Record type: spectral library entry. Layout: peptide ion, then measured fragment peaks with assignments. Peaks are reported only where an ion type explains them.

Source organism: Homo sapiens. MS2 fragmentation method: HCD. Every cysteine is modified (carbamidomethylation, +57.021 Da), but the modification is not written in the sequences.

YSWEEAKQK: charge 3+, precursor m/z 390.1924
102.054 2 imm(E)
129.102 9 y1-H2O
130.086 3 y1-NH3
136.075 100 imm(Y)
147.112 4 y1
159.091 9 imm(W)
200.138 2 internal AK
223.107 9 a2
237.654 2 y4²⁺
246.123 24 internal SW-CO
251.102 3 b2
257.158 2 y2-H2O
258.144 3 y2-NH3
274.117 15 internal SW
275.170 4 y2
357.691 5 y6-H2O²⁺
403.161 2 internal SWE
403.264 4 y3
451.222 7 y7-NH3²⁺
459.735 9 y7²⁺
474.302 5 y4
503.251 13 y8²⁺
585.331 2 y5-H2O
603.343 13 y5
714.372 5 y6-H2O
732.386 31 y6
Assignment confidence: 0.99

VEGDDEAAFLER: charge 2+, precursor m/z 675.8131
175.119 18 y1
201.123 56 a2
229.118 27 b2
245.076 4 internal DE
286.139 3 b3
287.135 3 y2-NH3
288.082 3 internal GDD
304.161 6 y2
316.114 3 internal DEA
417.125 3 internal EGDD
417.245 10 y3
564.313 18 y4
635.350 27 y5
706.387 36 y6
817.413 3 y7-H2O
835.427 23 y7
950.456 21 y8
1065.483 11 y9
1104.495 3 y10-H2O
1122.504 100 y10
1233.536 9 y11-H2O
1251.547 22 y11
Assignment confidence: 0.99

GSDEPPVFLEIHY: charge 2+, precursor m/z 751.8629
102.054 5 imm(E)
110.071 17 imm(H)
117.066 3 a2
120.080 5 imm(F)
127.049 5 b2-H2O
136.075 3 imm(Y)
242.076 25 b3-H2O
245.076 19 internal DE
251.150 5 internal IH
260.087 19 b3
294.179 5 internal PPV
319.139 20 y2
342.128 4 internal DEP
361.135 7 a4
371.119 5 b4-H2O
389.128 10 b4
432.222 6 y3
486.183 4 b5
509.270 11 y8²⁺
557.798 100 y9²⁺
561.263 6 y4
586.322 7 internal PVFLE
674.349 7 y5
683.373 14 internal PPVFLE
699.402 7 internal PVFLEI
821.418 16 y6
1017.536 34 y8
1114.588 57 y9
Assignment confidence: 0.99

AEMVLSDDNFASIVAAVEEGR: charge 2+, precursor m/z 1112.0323
173.092 12 a2
201.087 72 b2
203.121 12 internal MV-CO
231.115 17 internal MV
232.140 23 y2
261.091 7 internal EM
332.127 100 b3
360.158 7 internal EMV
361.183 14 y3
403.200 25 a4
431.195 44 b4
490.224 26 y4
589.294 26 y5
660.330 22 y6
731.367 61 y7
830.435 44 y8
1030.552 44 y10
1101.586 63 y11
1248.658 21 y12
1362.693 37 y13
1477.722 30 y14
1592.740 25 y15
1679.783 63 y16
1792.869 35 y17
Assignment confidence: 0.99

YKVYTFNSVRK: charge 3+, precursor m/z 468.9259
120.081 28 imm(F)
129.102 100 y1-H2O
136.076 56 imm(Y)
147.113 8 y1
235.144 23 internal VY-CO
263.139 12 internal VY
265.119 6 internal YT
275.139 8 b2-NH3
292.165 22 b2
391.234 10 b3
402.282 8 y3
489.315 27 y4
507.772 5 y8²⁺
537.268 5 b4-NH3
557.306 10 y9²⁺
586.329 15 y5-NH3
603.358 37 y5
621.356 8 y10²⁺
655.342 8 b5
733.403 5 y6-NH3
750.426 17 y6
851.471 21 y7
Assignment confidence: 0.99

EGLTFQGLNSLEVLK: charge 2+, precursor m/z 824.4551
120.081 13 imm(F)
130.087 6 y1-NH3
147.113 17 y1
169.061 8 b2-H2O
187.072 28 b2
187.145 7 internal LT-CO
215.140 9 internal LT
221.130 20 internal TF-CO
249.125 10 internal TF
260.198 22 y2
272.161 8 a3
276.136 10 internal FQ
282.146 11 b3-H2O
300.156 12 b3
359.266 15 y3
383.194 46 b4-H2O
401.206 16 b4
488.311 14 y4
530.263 14 b5-H2O
541.817 7 y10-H2O²⁺
601.392 7 y5
658.324 7 b6-H2O
688.424 13 y6
715.342 11 b7-H2O
802.471 32 y7
915.555 12 y8
972.577 100 y9
1083.613 34 y10-NH3
1100.637 46 y10
1247.704 37 y11
1348.753 20 y12
Assignment confidence: 0.99